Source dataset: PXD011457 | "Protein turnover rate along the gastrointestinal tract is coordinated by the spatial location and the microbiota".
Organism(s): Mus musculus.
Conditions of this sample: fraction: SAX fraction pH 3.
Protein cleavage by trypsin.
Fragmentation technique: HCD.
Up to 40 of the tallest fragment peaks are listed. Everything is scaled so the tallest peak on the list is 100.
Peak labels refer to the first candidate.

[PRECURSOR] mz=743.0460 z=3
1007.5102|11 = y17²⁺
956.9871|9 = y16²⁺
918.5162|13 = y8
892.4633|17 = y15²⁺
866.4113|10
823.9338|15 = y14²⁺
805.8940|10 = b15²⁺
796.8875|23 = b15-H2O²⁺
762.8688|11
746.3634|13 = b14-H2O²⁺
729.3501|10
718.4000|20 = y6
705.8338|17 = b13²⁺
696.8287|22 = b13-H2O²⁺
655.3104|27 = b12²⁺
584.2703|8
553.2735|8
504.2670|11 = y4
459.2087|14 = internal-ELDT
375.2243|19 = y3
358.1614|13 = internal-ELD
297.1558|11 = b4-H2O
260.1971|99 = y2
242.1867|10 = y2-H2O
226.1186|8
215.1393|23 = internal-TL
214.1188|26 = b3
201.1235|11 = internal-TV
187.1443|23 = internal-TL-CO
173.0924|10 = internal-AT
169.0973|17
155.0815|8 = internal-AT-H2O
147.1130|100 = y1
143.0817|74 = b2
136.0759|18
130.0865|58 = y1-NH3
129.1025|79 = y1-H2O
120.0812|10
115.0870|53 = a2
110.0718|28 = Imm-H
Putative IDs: {"AAATEHSQRELDTVTLEDIK": 0.99}
From protein: 26S proteasome non-ATPase regulatory subunit 3 (Psmd3, P14685); Species: Mus musculus; Measured neutral mass: 2226.116 Da; Order not fixed by the main ion series: S7-D12